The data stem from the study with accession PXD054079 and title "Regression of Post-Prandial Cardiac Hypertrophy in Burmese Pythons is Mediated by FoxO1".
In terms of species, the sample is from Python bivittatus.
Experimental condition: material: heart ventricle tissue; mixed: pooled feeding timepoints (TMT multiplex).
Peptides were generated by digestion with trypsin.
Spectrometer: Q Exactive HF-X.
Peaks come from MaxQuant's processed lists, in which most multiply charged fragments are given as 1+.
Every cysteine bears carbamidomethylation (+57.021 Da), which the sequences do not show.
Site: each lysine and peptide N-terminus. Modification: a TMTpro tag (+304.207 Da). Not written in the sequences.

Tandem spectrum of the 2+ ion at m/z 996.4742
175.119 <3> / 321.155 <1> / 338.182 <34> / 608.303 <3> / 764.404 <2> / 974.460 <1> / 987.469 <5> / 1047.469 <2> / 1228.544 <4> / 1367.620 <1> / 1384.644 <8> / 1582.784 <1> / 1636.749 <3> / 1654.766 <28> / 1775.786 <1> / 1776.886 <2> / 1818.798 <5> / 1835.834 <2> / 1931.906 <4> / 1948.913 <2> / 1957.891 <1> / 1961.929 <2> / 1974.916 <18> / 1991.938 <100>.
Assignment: GMDRPSSSASTASDYR
Conf.: probable
Chemical formula: C74[13C]7H131N23[15N]2O31S; Precursor mass error: -0.0 ppm; Matched intensity: 82%; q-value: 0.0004; Source protein: Sorbin and SH3 domain-containing protein 2 isoform X1 (SORBS2, A0A9F5MUI1); Location: 600-615; Species: Python bivittatus
Fragment assignments:
175.119 <3> y1 / 321.155 <1> y2-NH3 / 338.182 <34> y2 / 608.303 <3> b3 / 764.404 <2> b4 / 974.460 <1> n/a / 987.469 <5> precursor-H2O²⁺ / 1047.469 <2> n/a / 1228.544 <4> y12 / 1367.620 <1> y13-NH3 / 1384.644 <8> y13 / 1582.784 <1> n/a / 1636.749 <3> b14-H2O / 1654.766 <28> b14 / 1775.786 <1> n/a / 1776.886 <2> n/a / 1818.798 <5> n/a / 1835.834 <2> n/a / 1931.906 <4> n/a / 1948.913 <2> n/a / 1957.891 <1> n/a / 1961.929 <2> n/a / 1974.916 <18> n/a / 1991.938 <100> precursor.